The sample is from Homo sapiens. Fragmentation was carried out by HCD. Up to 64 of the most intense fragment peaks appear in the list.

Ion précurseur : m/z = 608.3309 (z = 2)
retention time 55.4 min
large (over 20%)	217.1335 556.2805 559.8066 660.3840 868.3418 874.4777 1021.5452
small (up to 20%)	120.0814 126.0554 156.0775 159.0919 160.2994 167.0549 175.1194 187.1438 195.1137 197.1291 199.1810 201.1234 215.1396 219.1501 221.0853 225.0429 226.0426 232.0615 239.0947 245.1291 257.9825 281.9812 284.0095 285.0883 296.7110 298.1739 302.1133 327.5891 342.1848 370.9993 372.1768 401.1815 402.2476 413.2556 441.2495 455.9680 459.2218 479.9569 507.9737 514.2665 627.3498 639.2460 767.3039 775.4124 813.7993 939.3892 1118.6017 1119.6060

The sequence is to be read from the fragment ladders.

The neutral mass of the precursor (m/z 608.3309, 2+) is 1214.647 Da.

y ions: C-terminus first, starting mass water plus a proton (19.018):
y1 175.1194: +156.1016 = R
y(n) 660.3840: +485.2646 = an open gap
y(n) 775.4124: +115.0284 = D
y(n) 874.4777: +99.0653 = V
y(n) 1021.5452: +147.0675 = F
y(n) 1118.6017: +97.0565 = P
Remainder from the last y ion to MH+: 97.05 = P

Take a proton (1.007) as the start and read the b series from the N-terminus:
b2 195.1137: +194.1064 = a gap consistent with P + P
b3 342.1848: +147.0711 = F
b4 441.2495: +99.0647 = V
b5 556.2805: +115.0310 = D

Together the steps give PPFVD(485.2646 Da)R, with each open stretch written as its mass.

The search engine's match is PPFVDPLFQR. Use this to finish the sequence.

485.2646 Da is PLFQ, whose residues add up to 485.264.
The whole peptide comes to 1214.645 Da, against 1214.647 measured.

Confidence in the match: 0.99
Assignments:
660.3840  y(5)
556.2805  b(5)
874.4777  y(7)
559.8066  y(9)++
217.1335  int. PF-CO
1021.5452  y(8)
775.4124  y(6)
1119.6060  y(9) isotope
245.1291  int. PF
459.2218  int. PFVD
1118.6017  y(9)
175.1194  y(1)
120.0814  imm F
413.2556  a(4)
342.1848  b(3)
441.2495  b(4)
195.1137  b(2)